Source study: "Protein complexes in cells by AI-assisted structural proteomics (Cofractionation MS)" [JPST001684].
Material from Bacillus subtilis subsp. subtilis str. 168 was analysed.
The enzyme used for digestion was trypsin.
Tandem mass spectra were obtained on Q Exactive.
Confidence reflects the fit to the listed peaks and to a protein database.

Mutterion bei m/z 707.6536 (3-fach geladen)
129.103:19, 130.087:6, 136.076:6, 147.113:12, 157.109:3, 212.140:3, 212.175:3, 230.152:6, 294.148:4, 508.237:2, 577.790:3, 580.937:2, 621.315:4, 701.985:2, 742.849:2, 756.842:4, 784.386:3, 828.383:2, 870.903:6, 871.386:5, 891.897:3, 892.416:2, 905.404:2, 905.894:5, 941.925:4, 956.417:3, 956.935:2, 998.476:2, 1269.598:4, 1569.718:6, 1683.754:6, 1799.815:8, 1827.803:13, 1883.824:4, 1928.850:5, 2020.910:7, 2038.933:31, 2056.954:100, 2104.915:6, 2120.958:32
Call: RYGMIYVDRDNEGNGSM[Oxidation]K
Confidence in the match: 0.99
Could also be: none close
Formula: C87H137N27O31S2; Organism: Bacillus subtilis; Measured neutral mass: 2119.939 Da
Peak assignments:
129.103:19 [y1-H2O+], 130.087:6 [y1-NH3+], 136.076:6 [Y immonium], 147.113:12 [y1+], 157.109:3 [?], 212.140:3 [?], 212.175:3 [?], 230.152:6 [y2-CH4SO+], 294.148:4 [y2+], 508.237:2 [b4+], 577.790:3 [b9++], 580.937:2 [?], 621.315:4 [b5+], 701.985:2 [prec-NH3+++], 742.849:2 [?], 756.842:4 [b12++], 784.386:3 [b6+], 828.383:2 [?], 870.903:6 [b15++], 871.386:5 [?], 891.897:3 [?], 892.416:2 [?], 905.404:2 [b16-H2O++], 905.894:5 [b16-NH3++], 941.925:4 [?], 956.417:3 [?], 956.935:2 [?], 998.476:2 [b8+], 1269.598:4 [b10+], 1569.718:6 [b13+], 1683.754:6 [b14+], 1799.815:8 [a16+], 1827.803:13 [b16+], 1883.824:4 [?], 1928.850:5 [?], 2020.910:7 [?], 2038.933:31 [?], 2056.954:100 [?], 2104.915:6 [?], 2120.958:32 [prec+]